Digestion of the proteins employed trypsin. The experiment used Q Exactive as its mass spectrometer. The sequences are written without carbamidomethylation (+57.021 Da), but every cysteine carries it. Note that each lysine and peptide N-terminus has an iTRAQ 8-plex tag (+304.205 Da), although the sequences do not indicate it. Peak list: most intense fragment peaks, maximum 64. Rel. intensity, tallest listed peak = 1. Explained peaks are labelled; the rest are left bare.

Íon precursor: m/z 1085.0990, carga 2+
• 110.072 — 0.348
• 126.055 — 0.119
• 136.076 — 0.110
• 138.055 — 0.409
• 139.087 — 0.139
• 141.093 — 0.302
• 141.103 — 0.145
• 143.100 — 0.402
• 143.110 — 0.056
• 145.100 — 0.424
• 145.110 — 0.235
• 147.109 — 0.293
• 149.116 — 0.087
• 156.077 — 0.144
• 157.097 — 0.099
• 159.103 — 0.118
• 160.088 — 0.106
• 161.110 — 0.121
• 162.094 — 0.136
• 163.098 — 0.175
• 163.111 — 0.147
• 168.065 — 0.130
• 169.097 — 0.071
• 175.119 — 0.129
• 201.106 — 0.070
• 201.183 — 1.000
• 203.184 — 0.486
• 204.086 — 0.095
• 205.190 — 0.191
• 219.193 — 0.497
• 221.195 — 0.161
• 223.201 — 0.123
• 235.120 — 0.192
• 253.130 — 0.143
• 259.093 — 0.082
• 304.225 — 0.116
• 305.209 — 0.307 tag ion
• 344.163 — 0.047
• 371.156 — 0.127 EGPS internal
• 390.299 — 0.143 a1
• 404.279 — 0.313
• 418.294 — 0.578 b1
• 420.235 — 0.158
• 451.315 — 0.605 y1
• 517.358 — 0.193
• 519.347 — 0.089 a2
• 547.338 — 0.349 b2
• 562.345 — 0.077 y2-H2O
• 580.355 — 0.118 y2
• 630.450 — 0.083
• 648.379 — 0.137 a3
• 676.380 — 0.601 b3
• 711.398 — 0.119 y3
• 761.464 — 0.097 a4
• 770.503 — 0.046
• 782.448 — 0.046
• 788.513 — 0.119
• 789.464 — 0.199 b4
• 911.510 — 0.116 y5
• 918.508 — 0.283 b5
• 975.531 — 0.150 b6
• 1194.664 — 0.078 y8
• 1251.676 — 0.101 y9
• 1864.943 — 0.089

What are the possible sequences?
LQ(+0.98)EIEGPSVSIMEK (confidence 99%)

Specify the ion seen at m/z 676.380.
The ion b3 accounts for m/z 676.380: the first 3 residues (LQE), charge 1+.